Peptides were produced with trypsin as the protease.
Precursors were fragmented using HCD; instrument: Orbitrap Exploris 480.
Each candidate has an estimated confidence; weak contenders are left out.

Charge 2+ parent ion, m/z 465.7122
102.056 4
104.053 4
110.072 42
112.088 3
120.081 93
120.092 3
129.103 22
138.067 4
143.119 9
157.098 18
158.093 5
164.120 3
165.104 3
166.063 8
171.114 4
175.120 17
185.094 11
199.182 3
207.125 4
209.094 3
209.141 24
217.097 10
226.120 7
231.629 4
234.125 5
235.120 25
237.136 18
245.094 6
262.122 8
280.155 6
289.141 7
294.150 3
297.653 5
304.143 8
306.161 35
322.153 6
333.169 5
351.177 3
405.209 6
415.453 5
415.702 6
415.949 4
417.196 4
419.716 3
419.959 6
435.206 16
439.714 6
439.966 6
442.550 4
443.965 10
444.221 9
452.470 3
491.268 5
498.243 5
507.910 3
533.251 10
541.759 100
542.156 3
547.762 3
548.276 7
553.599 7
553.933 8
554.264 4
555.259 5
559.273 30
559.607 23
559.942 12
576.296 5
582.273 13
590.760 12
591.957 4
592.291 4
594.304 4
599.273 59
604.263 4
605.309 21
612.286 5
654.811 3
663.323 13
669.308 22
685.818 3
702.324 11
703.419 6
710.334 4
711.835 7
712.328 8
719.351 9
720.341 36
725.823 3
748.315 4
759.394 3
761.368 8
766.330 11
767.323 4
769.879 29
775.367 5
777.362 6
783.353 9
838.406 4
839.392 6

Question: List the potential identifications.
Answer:
1) FNGGGGFM(+15.99)K (firm)

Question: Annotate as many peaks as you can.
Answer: 120.081 immonium F, 129.103 y(1)-H2O+, 669.308 y(7)+, 605.309 y(7)-CH4SO+, 766.330 y(8)-NH3+, 783.353 y(8)+, 719.351 y(8)-CH4SO+, 262.122 b(2)+, 245.094 b(2)-NH3+, 612.286 y(6)+, 555.259 y(5)+, 498.243 y(4)+, 491.268 y(5)-CH4SO+, 234.125 a(2)+, 104.053 immonium M, 294.150 y(2)+
Another precursor seems to contribute: SPHVNKDSREQFEMR, charge 4, m/z 465.73; its peaks: 175.120 y(1)+, 185.094 b(2)+, 306.161 y(2)+, 322.153 b(3)+, 435.206 y(3)+, 582.273 y(4)+, 710.334 y(5)+